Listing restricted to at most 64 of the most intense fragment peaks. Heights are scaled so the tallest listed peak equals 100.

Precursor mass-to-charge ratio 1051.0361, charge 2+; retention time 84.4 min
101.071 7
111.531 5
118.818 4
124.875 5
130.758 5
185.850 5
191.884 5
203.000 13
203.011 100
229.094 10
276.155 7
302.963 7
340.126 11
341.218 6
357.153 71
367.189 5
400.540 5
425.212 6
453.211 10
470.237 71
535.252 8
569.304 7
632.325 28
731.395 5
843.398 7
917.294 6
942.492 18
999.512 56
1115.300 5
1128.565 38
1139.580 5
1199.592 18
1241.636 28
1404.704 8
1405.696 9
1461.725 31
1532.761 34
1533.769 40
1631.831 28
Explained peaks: 276.155 y2 +EK, 632.325 y5 +NLE, 731.395 y6 +V, 942.492 y8 +PN, 999.512 y9 +G, 1128.565 y10 +Q[+0.9840], 1241.636 y11 +L, 1404.704 y12 +Y, 1461.725 y13 +G, 1532.761 y14 +A, 1631.831 y15 +V, 229.094 b2 +NN, 357.153 b3 +Q, 470.237 b4 +L, 569.304 b5 +V, 340.126 b3-NH3, 453.211 b4-NH3, 843.398 b8-NH3, 341.218 internal QLV, 425.212 internal PNVN, 101.071 immonium Q, 1405.696 y12 iso1, 1533.769 y14 iso1
Best match: NNQLVAGYLQ[+0.9840]GPNVNLEEK, probability 0.99
PTMs: deamidation on Q10 | Elemental formula: C91H145N25O32 | Error: +4.2 ppm | Backbone bonds with an ion: 13 of 18 | Protein: Interleukin-1 receptor antagonist protein (IL1RN, P18510) | Species: Homo sapiens | Order not shown by the fragments: P12-N13, N15-E17, E18-K19

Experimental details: The sample derives from Homo sapiens. Sample details: material: saliva; clinical group: healthy. Proteolytic enzyme: trypsin. Precursor fragmentation: HCD.